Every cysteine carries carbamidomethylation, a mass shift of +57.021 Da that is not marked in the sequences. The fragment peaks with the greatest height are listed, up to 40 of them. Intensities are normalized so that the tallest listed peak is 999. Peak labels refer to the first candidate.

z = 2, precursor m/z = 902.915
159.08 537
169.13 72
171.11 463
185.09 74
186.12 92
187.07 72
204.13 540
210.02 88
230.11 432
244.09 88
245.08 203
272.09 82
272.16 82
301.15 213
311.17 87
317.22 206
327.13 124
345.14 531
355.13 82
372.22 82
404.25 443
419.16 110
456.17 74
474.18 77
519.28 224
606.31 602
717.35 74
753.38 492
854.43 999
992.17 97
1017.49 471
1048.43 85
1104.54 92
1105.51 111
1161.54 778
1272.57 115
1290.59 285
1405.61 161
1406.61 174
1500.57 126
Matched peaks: 854.43 y8 | 1161.54 y11 | 606.31 y6 | 204.13 y2 | 159.08 int(TG) | 345.14 int(TGAD) | 753.38 y7 | 1017.49 y9 | 171.11 b2 | 404.25 y4 | 230.11 int(TGA) | 1290.59 y12 | 519.28 y5 | 317.22 y3 | 245.08 int(DE) | 1406.61 y13 M+1 | 1405.61 y13 | 1272.57 y12-H2O | 186.12 y2-H2O | 244.09 int(GAD) | 311.17 b4-H2O | 272.16 b3 | 187.07 int(AD)
Proposed peptide: AVTGADEGSYTFSDSIGK
Conf.: confident
PTMs: none | Molecular formula: C77H117N19O31 | Calculated mass: 1803.8163 Da | Intensity explained: 83% | Measured neutral mass: 1803.815 Da

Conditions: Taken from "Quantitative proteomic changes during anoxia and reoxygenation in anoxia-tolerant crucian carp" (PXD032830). The study asks how the proteome of the anoxia-tolerant crucian carp responds to anoxia and reoxygenation. Brain, heart and liver from fish kept in normoxia, five days of anoxia, or five days of anoxia plus one day of reoxygenation (six fish per group) were analysed by label-free proteomics. Sample conditions: organism: Carassius carassius. The protease here was trypsin. Measured on Q Exactive.